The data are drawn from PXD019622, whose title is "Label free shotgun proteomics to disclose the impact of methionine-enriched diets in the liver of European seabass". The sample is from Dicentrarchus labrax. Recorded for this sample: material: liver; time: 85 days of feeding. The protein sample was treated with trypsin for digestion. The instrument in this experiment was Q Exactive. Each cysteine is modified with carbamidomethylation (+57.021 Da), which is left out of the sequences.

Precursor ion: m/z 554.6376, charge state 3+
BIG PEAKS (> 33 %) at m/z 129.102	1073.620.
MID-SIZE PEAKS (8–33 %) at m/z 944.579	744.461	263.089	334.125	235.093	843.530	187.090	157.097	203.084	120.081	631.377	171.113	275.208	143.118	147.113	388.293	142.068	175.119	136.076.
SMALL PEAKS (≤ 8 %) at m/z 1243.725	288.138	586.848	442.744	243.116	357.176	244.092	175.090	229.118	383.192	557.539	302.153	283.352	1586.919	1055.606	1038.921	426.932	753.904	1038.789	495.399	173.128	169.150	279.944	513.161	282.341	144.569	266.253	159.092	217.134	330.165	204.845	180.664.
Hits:
1. GVMMAVETVINELKK - 99%
PTMs: none; Molecular formula: C72H128N18O22S2; Calculated monoisotopic mass: 1660.8892 Da; Intensity explained: 72%; Cleavages seen: 12 of 14; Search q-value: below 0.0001; Protein match: 60 kDa heat shock protein, mitochondrial (hspd1, A0A8P4KN40); Species: Dicentrarchus labrax; Stretches of unproven order: G1-V2, N11-E12
Labelled peaks: a2 129.102; y9 1073.620; y8 944.579; y6 744.461; internal-MM 263.089; internal-MMA 334.125; internal-MM-28 235.093; y7 843.530; b2 157.097; internal-MA 203.084; y5 631.377; internal-AV 171.113; y2 275.208; internal-AV-28 143.118; y1 147.113; y3 388.293; y11 1243.725; b3 288.138; y10^2+ 586.848; internal-INE 357.176; internal-NE 244.092; internal-MA-28 175.090; internal-VE 229.118; internal-MAV 302.153; y9-18 1055.606; internal-VET 330.165